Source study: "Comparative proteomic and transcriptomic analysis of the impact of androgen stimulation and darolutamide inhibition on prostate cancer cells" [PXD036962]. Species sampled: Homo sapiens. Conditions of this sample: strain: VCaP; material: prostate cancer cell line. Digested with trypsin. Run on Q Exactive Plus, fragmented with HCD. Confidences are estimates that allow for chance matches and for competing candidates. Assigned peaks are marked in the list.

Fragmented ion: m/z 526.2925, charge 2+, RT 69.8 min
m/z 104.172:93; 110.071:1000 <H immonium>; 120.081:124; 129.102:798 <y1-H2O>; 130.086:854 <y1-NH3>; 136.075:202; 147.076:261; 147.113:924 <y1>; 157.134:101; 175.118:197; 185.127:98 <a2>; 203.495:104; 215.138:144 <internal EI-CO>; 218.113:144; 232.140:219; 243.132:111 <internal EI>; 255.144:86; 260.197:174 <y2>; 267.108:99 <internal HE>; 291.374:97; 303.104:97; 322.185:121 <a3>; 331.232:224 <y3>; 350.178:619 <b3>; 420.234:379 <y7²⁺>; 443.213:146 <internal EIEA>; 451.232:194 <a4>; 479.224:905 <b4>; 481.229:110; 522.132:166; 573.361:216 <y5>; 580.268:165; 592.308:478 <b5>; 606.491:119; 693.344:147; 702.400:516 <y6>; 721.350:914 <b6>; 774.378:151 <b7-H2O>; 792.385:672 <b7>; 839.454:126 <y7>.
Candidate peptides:
  (fo)-LAHEIEALK: fairly confident
Calculated mass: 1050.5710 Da; Precursor error: -0.5 ppm; Intensity explained: 80%; Source protein: Nardilysin (NRDC, O43847); Organism: Homo sapiens; Measured neutral mass: 1050.570 Da; Residues whose order the peaks leave open: L1-A2